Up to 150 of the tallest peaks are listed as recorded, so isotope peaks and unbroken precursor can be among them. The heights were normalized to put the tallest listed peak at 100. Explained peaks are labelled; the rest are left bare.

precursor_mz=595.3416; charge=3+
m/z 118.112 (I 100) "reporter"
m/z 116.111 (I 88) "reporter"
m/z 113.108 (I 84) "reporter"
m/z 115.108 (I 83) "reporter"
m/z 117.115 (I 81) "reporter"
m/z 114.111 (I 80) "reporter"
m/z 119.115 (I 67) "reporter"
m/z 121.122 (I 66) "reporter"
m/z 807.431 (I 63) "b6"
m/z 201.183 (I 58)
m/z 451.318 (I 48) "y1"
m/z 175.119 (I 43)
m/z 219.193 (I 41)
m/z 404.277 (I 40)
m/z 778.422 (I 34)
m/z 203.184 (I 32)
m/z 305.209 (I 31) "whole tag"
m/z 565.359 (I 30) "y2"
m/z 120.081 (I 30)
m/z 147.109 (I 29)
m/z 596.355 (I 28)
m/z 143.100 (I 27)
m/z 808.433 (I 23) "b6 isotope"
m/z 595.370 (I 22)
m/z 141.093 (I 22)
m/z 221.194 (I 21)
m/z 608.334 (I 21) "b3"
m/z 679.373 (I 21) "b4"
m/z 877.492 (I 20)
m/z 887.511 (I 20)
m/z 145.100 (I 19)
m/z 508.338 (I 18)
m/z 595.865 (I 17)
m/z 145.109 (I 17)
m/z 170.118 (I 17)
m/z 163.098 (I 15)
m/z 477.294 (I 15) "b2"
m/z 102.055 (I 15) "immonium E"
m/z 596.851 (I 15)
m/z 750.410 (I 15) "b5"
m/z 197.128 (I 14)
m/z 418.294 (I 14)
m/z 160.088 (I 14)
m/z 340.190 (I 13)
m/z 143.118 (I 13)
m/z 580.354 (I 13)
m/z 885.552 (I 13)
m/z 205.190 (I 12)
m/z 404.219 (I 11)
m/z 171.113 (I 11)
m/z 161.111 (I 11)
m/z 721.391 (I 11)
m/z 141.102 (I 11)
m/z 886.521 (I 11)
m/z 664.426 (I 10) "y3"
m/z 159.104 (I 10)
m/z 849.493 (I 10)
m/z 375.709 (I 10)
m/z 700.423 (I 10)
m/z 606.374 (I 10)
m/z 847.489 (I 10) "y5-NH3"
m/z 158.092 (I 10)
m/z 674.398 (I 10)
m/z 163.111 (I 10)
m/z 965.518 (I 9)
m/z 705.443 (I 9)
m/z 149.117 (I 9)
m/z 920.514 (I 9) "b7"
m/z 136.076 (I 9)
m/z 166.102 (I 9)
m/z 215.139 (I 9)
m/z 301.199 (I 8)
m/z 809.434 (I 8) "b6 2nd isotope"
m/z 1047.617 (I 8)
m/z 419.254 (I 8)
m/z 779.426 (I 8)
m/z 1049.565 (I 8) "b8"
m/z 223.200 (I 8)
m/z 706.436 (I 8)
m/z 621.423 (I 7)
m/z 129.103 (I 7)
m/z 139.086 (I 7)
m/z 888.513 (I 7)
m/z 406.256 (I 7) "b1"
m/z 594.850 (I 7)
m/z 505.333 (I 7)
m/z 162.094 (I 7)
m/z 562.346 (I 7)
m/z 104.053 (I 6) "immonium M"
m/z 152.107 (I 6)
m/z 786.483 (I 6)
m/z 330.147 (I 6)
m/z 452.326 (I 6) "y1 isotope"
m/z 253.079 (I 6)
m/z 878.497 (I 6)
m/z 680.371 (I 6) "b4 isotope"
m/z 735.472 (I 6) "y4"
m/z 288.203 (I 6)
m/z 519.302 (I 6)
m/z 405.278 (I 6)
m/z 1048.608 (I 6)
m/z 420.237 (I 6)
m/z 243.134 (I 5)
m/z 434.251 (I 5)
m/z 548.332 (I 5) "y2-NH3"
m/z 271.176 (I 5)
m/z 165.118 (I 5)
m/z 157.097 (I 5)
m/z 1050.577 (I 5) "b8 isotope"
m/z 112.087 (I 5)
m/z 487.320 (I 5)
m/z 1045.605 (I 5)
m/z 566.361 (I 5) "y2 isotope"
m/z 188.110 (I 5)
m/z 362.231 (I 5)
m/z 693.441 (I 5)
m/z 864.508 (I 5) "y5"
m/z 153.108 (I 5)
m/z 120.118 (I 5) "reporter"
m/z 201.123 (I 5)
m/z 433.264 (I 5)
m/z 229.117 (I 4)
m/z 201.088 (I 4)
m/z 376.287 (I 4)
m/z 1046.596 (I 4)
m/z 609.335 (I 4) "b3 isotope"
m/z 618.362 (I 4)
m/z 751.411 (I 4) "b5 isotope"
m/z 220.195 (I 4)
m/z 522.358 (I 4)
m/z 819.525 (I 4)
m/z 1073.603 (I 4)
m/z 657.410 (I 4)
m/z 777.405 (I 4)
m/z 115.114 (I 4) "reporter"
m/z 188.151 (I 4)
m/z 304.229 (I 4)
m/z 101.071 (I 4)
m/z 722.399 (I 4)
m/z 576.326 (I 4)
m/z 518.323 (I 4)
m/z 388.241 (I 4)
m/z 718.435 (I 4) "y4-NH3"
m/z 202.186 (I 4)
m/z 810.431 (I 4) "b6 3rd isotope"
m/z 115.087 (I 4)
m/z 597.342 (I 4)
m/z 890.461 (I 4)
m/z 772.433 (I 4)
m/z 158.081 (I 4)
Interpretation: (itraq8)-TAMAAGIEAVNK(itraq8)
Match probability: 0.99
Theoretical neutral mass: 1783.0123 Da
Mass error: -5.2 ppm
Explained intensity: 46%
Bond coverage: 11 of 11
Protein: Carboxysome shell protein CcmK (ccmK3, B0JGU5)
Protein's organism: Microcystis aeruginosa

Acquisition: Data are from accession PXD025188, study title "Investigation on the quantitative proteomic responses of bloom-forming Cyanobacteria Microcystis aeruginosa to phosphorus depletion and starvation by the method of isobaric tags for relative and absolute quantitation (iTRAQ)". Derived from Microcystis aeruginosa. Conditions of this sample: strain: FACHB-905; material: cells; medium: BG-11 with varied phosphorus; time: 7 days; mixed conditions: phosphorus 5.4 mg/L (2 replicates), 0.054 mg/L (3 replicates), 0 mg/L (3 replicates); fraction: SCX fraction 5. Protein cleavage by trypsin. These are HCD spectra acquired on Q Exactive HF.